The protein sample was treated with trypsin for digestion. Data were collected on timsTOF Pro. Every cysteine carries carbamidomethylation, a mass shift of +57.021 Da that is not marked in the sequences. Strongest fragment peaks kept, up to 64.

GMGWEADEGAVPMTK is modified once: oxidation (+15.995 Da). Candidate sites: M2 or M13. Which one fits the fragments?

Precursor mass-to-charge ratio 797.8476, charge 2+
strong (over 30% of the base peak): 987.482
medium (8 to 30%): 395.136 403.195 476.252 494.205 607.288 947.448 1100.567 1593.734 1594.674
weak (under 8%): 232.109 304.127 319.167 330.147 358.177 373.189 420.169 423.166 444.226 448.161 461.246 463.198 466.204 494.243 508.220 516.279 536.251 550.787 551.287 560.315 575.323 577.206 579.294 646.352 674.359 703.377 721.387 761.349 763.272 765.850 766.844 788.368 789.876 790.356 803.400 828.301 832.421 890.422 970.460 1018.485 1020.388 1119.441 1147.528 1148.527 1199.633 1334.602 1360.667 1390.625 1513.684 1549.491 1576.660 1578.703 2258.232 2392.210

The site turns out to be M2: GM[Oxidation]GWEADEGAVPMTK. y4 at 476.252, y9 at 947.448 and y10 at 1018.485 can be matched with the modification on M2, but not with it on M13.

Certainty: 99%
Identified fragments: 476.25 [y4] | 575.32 [y5] | 646.35 [y6] | 703.38 [y7] | 832.42 [y8] | 947.45 [y9] | 1018.49 [y10] | 1147.53 [y11] | 1390.63 [y13] | 448.16 [b4] | 577.21 [b5] | 763.27 [b7] | 1119.44 [b11] | 420.17 [a4] | 765.85 [p-CH4SO++] | 1594.67 [p] | 1148.53 [y11 isotope]